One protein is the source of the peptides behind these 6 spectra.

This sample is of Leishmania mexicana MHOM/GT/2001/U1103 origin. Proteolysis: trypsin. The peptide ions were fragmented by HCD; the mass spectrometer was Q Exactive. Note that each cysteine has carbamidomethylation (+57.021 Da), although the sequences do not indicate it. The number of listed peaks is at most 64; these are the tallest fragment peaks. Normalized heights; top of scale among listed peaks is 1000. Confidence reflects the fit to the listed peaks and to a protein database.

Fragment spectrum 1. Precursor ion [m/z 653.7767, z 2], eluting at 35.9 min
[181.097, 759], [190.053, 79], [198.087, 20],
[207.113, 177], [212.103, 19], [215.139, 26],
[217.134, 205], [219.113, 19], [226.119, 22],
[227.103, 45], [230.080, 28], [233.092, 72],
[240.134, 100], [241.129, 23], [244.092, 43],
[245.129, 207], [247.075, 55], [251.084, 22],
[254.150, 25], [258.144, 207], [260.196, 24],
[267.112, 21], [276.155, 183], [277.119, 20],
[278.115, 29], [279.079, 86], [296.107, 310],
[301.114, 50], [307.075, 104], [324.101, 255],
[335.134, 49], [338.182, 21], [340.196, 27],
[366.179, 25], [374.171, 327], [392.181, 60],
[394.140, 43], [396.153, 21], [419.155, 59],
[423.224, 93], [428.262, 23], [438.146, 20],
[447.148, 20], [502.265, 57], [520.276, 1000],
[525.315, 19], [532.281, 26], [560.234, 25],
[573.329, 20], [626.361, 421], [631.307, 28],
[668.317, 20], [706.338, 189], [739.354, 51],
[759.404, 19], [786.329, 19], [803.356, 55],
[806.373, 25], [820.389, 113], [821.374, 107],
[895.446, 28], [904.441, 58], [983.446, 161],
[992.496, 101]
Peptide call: YCYNGEPFEK
Probability: 99%
Peak identities: 217.134 -> PF-CO internal; 227.103 -> EP internal; 245.129 -> PF internal; 258.144 -> y_2-H2O; 276.155 -> y_2; 277.119 -> FE internal; 278.115 -> YN internal; 296.107 -> a_2; 301.114 -> NGE internal; 324.101 -> b_2; 335.134 -> YNG internal; 374.171 -> EPF internal; 423.224 -> y_3; 438.146 -> CYN internal; 502.265 -> y_4-H2O; 520.276 -> y_4; 631.307 -> y_5-H2O; 706.338 -> y_6; 803.356 -> y_7-NH3; 820.389 -> y_7; 983.446 -> y_8

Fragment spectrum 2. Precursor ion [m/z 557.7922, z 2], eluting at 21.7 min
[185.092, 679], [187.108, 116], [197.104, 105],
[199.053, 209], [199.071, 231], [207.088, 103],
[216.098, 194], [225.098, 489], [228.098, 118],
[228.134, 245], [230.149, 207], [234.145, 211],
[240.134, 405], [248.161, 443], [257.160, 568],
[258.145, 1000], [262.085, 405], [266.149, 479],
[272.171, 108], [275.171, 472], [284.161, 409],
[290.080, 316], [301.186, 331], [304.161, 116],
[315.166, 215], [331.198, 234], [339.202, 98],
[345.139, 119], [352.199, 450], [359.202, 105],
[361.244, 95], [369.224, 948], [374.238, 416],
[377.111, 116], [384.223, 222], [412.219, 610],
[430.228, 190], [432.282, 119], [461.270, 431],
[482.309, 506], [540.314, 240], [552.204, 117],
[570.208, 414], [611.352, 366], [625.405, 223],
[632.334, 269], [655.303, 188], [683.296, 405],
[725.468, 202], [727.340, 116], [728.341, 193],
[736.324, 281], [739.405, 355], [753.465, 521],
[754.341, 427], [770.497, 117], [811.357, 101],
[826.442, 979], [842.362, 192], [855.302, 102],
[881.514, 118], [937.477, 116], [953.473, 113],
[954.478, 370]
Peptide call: HSTEDIAITK
Probability: 99%
Peak identities: 197.104 -> a_2; 207.088 -> b_2-H2O; 225.098 -> b_2; 230.149 -> y_2-H2O; 248.161 -> y_2; 361.244 -> y_3; 432.282 -> y_4; 552.204 -> b_5-H2O; 570.208 -> b_5; 655.303 -> a_6; 683.296 -> b_6; 736.324 -> b_7-H2O; 754.341 -> b_7
Likely interfering peptide: CESQELPPR/2 at m/z 558.26, with 272.171 -> y_2; 290.080 -> b_2; 369.224 -> y_3; 377.111 -> b_3; 482.309 -> y_4; 611.352 -> y_5; 739.405 -> y_6; 826.442 -> y_7

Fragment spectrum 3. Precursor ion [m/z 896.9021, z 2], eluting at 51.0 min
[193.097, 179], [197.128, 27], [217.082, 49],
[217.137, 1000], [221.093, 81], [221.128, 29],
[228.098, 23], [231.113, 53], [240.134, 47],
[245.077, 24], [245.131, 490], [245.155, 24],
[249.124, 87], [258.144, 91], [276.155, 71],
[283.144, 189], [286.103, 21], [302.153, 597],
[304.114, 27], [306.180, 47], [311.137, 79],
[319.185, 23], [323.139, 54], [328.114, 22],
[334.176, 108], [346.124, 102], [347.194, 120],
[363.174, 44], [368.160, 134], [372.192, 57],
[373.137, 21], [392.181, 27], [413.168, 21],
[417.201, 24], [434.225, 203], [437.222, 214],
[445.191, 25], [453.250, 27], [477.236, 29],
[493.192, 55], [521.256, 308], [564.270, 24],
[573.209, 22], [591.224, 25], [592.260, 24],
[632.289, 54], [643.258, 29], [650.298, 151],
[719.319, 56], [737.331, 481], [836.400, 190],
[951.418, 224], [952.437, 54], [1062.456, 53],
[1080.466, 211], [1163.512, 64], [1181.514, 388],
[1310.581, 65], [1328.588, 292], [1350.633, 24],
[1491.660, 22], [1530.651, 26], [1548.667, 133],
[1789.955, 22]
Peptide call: MLGYFTEDVSESSAEK
Probability: 99%
Peak identities: 193.097 -> GY-CO internal; 217.082 -> SE internal; 217.137 -> a_2; 221.093 -> GY internal; 221.128 -> FT-CO internal; 231.113 -> FT-H2O internal; 245.077 -> ED internal; 245.131 -> b_2; 249.124 -> FT internal; 258.144 -> y_2-H2O; 276.155 -> y_2; 283.144 -> YF-CO internal; 286.103 -> SES-H2O internal; 302.153 -> b_3; 304.114 -> SES internal; 311.137 -> YF internal; 328.114 -> TED-H2O internal; 334.176 -> LGY internal; 346.124 -> TED internal; 347.194 -> y_3; 368.160 -> GYF internal; 417.201 -> y_4-NH3; 434.225 -> y_4; 445.191 -> TEDV internal; 493.192 -> FTED internal; 521.256 -> y_5; 632.289 -> y_6-H2O; 650.298 -> y_6; 719.319 -> y_7-H2O; 737.331 -> y_7; 836.400 -> y_8; 951.418 -> y_9; 1062.456 -> y_10-H2O; 1080.466 -> y_10; 1163.512 -> y_11-H2O; 1181.514 -> y_11; 1310.581 -> y_12-H2O; 1328.588 -> y_12; 1491.660 -> y_13; 1530.651 -> y_14-H2O; 1548.667 -> y_14

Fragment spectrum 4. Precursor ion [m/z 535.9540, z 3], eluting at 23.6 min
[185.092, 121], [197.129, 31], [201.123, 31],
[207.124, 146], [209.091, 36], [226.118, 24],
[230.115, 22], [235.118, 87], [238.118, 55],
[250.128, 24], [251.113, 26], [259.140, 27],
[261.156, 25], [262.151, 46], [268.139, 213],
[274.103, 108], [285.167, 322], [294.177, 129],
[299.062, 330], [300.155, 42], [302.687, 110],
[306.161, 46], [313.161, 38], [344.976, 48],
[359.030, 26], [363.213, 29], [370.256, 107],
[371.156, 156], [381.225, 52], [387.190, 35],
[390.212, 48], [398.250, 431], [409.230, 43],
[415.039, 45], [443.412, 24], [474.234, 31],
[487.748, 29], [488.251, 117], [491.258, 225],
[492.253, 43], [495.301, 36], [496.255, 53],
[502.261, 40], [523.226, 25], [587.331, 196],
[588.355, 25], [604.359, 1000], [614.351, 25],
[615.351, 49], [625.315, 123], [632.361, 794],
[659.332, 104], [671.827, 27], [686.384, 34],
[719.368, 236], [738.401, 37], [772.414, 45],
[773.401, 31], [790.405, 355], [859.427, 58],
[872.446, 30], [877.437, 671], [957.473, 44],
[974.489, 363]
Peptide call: QRIPHPSADLTQSR
Probability: 99%
Peak identities: 185.092 -> PS internal; 207.124 -> PH-CO internal; 230.115 -> TQ internal; 235.118 -> PH internal; 262.151 -> y_2; 268.139 -> b_2-NH3; 274.103 -> SAD internal; 285.167 -> b_2; 300.155 -> ADL internal; 370.256 -> a_3; 371.156 -> PSAD internal; 381.225 -> b_3-NH3; 387.190 -> y_7-NH3^2; 390.212 -> y_3; 398.250 -> b_3; 474.234 -> y_4-NH3; 487.748 -> y_9^2; 491.258 -> y_4; 495.301 -> b_4; 614.351 -> b_5-H2O; 632.361 -> b_5; 719.368 -> y_6; 790.405 -> y_7; 859.427 -> y_8-H2O; 877.437 -> y_8; 974.489 -> y_9

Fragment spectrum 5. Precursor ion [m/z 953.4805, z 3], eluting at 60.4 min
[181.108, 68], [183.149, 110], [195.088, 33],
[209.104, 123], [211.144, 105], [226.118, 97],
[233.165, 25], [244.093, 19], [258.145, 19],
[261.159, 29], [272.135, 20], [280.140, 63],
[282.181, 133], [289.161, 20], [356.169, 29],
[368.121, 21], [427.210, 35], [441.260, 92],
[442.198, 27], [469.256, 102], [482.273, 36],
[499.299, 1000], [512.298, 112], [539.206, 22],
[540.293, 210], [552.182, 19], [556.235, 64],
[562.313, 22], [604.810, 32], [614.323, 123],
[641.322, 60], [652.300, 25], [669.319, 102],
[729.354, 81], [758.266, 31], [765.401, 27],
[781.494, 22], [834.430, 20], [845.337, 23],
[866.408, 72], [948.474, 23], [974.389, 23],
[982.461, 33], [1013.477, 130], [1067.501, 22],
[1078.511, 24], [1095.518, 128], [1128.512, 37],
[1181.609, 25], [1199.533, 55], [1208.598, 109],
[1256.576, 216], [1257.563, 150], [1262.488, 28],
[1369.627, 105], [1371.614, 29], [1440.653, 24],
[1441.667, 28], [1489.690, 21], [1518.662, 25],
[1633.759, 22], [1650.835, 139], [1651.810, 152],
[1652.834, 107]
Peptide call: LFAHAPQSENLPLAIGADFHDDPINR
Probability: 99%
Peak identities: 181.108 -> AH-CO internal; 183.149 -> LP-CO internal; 209.104 -> AH internal; 211.144 -> LP internal; 226.118 -> PQ internal; 233.165 -> a_2; 244.093 -> EN internal; 261.159 -> b_2; 272.135 -> y_2-NH3; 280.140 -> AHA internal; 282.181 -> PLA internal; 289.161 -> y_2; 356.169 -> y_6-H2O^2; 368.121 -> HDD internal; 427.210 -> FAHA internal; 441.260 -> a_4; 469.256 -> b_4; 482.273 -> y_4-NH3; 499.299 -> y_4; 512.298 -> a_5; 540.293 -> b_5; 556.235 -> y_9-NH3^2; 604.810 -> b_11^2; 614.323 -> y_5; 669.319 -> PQSENL internal; 729.354 -> y_6; 765.401 -> b_7; 834.430 -> b_8-H2O; 866.408 -> y_7; 1013.477 -> y_8; 1078.511 -> b_10-NH3; 1095.518 -> b_10; 1128.512 -> y_9; 1199.533 -> y_10; 1208.598 -> b_11; 1256.576 -> y_11; 1369.627 -> y_12; 1650.835 -> y_15

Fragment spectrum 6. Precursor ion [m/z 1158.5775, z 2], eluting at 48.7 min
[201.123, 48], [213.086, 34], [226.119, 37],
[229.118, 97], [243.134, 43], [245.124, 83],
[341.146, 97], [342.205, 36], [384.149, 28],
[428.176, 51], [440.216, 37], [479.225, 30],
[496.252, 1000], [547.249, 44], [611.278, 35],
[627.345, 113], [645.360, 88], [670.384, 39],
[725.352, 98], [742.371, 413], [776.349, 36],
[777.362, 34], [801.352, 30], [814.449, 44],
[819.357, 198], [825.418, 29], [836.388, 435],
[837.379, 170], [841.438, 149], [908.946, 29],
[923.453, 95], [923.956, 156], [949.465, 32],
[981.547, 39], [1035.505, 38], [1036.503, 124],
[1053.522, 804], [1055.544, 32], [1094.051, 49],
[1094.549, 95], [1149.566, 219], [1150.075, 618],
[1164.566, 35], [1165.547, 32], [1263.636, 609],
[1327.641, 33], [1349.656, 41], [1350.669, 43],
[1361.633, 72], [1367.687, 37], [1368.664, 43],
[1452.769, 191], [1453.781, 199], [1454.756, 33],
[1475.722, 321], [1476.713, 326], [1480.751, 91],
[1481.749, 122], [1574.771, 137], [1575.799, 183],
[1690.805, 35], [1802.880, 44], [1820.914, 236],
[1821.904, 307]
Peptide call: EVLERDVPDVQSIPQDSFSR
Probability: 99%
Peak identities: 201.123 -> a_2; 213.086 -> PD internal; 226.119 -> PQ internal; 229.118 -> b_2; 243.134 -> LE internal; 245.124 -> y_2-NH3; 341.146 -> PQD internal; 342.205 -> b_3; 428.176 -> PQDS internal; 440.216 -> PDVQ internal; 479.225 -> y_4-NH3; 496.252 -> y_4; 611.278 -> y_5; 627.345 -> b_5; 725.352 -> b_6-NH3; 742.371 -> b_6; 819.357 -> y_7-NH3; 836.388 -> y_7; 841.438 -> b_7; 923.453 -> y_16^2; 923.956 -> y_16^2 isotope; 949.465 -> y_8; 1035.505 -> b_9-H2O; 1036.503 -> y_9; 1053.522 -> b_9; 1094.051 -> y_19^2; 1094.549 -> y_19^2 isotope; 1149.566 -> prec-H2O^2; 1150.075 -> prec-NH3^2; 1164.566 -> y_10; 1263.636 -> y_11; 1349.656 -> b_12-H2O; 1350.669 -> b_12-NH3; 1361.633 -> y_12-NH3; 1367.687 -> b_12; 1452.769 -> a_13; 1453.781 -> a_13 isotope; 1475.722 -> y_13; 1476.713 -> y_13 isotope; 1480.751 -> b_13; 1481.749 -> b_13 isotope; 1574.771 -> y_14; 1802.880 -> b_16-H2O; 1820.914 -> b_16; 1821.904 -> b_16 isotope

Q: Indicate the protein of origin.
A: EF-hand domain-containing family member C2 (LMXM_25_1460, E9AXM7).

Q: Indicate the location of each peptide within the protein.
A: LFAHAPQSENLPLAIGADFHDDPINR (13-38), YCYNGEPFEK (61-70), MLGYFTEDVSESSAEK (106-121), EVLERDVPDVQSIPQDSFSR (205-224), HSTEDIAITK (260-269), QRIPHPSADLTQSR (332-345).

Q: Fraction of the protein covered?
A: 12% of the protein: 96 of 773 residues.